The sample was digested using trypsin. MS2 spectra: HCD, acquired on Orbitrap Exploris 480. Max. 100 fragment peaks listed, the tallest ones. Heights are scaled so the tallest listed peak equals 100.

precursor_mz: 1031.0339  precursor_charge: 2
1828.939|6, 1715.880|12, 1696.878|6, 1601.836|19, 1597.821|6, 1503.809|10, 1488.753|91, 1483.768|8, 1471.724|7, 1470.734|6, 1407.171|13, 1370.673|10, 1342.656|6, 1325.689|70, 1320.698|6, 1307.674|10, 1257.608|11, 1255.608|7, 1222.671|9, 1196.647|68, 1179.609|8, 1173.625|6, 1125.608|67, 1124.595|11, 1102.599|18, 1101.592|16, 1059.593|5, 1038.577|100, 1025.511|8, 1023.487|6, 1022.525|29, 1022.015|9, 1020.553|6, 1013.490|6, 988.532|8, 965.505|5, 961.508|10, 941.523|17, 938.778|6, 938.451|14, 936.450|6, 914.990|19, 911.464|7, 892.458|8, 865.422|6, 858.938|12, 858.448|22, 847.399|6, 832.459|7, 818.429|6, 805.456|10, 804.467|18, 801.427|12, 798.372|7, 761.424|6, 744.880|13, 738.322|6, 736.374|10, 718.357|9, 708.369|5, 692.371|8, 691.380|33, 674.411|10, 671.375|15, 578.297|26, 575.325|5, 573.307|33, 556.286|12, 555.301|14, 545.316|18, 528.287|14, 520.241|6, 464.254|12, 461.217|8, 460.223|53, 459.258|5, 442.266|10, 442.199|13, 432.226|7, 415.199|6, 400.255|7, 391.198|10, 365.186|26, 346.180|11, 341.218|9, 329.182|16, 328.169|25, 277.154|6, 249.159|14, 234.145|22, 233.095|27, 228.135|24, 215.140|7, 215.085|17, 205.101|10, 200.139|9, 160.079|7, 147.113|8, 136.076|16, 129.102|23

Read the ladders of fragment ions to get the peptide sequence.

The precursor at m/z 1031.0339, charge 2+, has a neutral mass of 2060.053 Da.

The y series goes from the C-terminus, and its starting value is water plus a proton (19.018):
y1 147.113: +128.095 = K
y2 234.145: +87.032 = S
y3 365.186: +131.041 = M
y4 464.254: +99.068 = V
y5 578.297: +114.043 = N
y6 691.380: +113.083 = L/I
y7 804.467: +113.087 = L/I
y8 941.523: +137.056 = H
y9 1038.577: +97.054 = P
y10 1125.608: +87.031 = S
y11 1196.647: +71.039 = A
y12 1325.689: +129.042 = E
y13 1488.753: +163.064 = Y
y14 1601.836: +113.083 = L/I
y15 1715.880: +114.044 = N
From: last y ion; to: whole peptide (MH+); difference: 345.18 = a gap, not read here

In the b series, reading runs from the N-terminus and begins at a proton (1.007):
b2 233.095: +232.088 = a mass that would fit M + T
b3 346.180: +113.085 = L/I
b4 460.223: +114.043 = N
b5 573.307: +113.084 = L/I
b6 736.374: +163.067 = Y
b7 865.422: +129.048 = E
b8 936.450: +71.028 = A
b9 1023.487: +87.037 = S
b11 1257.608: +234.121 = a mass that would fit H + P
b12 1370.673: +113.065 = L/I
b13 1483.768: +113.095 = L/I
b14 1597.821: +114.053 = N
b15 1696.878: +99.057 = V
Beyond the last b ion, up to the whole peptide (MH+, less water): 346.17 = a gap, not read here

The steps fix [232.088]LNLYEASPHLLNVMSK, where a mass stands for residues that they leave open. Leu and Ile weigh the same, so both are written L.

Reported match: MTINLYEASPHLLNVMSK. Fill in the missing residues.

- MT: calculated 232.088, observed 232.088
The peptide's calculated mass is 2060.043 Da.

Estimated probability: 99%
Interpreted peaks: y_1 at 147.11, y_2 at 234.15, y_3 at 365.19, y_4 at 464.25, y_5 at 578.30, y_6 at 691.38, y_7 at 804.47, y_8 at 941.52, y_9 at 1038.58, y_10 at 1125.61, y_11 at 1196.65, y_12 at 1325.69, y_13 at 1488.75, y_13 2+ at 744.88, y_14 at 1601.84, y_14 2+ at 801.43, y_15 at 1715.88, y_15 2+ at 858.45, y_16 2+ at 914.99, y_17 2+ at 965.51, b_2 at 233.10, b_3 at 346.18, b_4 at 460.22, b_5 at 573.31, b_6 at 736.37, b_7 at 865.42, b_8 at 936.45, b_9 at 1023.49, b_11 at 1257.61, b_12 at 1370.67, b_13 at 1483.77, b_14 at 1597.82, b_15 at 1696.88, y_1-H2O at 129.10, y_11-NH3 at 1179.61, y_12-H2O at 1307.67, y_13-H2O at 1470.73, y_13-NH3 at 1471.72, b_2-H2O at 215.09, b_3-H2O at 328.17, b_5-H2O at 555.30, b_5-NH3 at 556.29, b_6-H2O at 718.36, b_7-H2O at 847.40, a_2 at 205.10, a_4 at 432.23, a_5 at 545.32, precursor-H2O 2+ at 1022.02, precursor-NH3 2+ at 1022.53, internal-IN-CO at 200.14, internal-TI at 215.14, internal-IN at 228.14, internal-LY-CO at 249.16, internal-LY at 277.15, internal-TIN at 329.18, internal-INL at 341.22, internal-NLY at 391.20, internal-TINL at 442.27, internal-NLYE at 520.24, Imm-Y at 136.08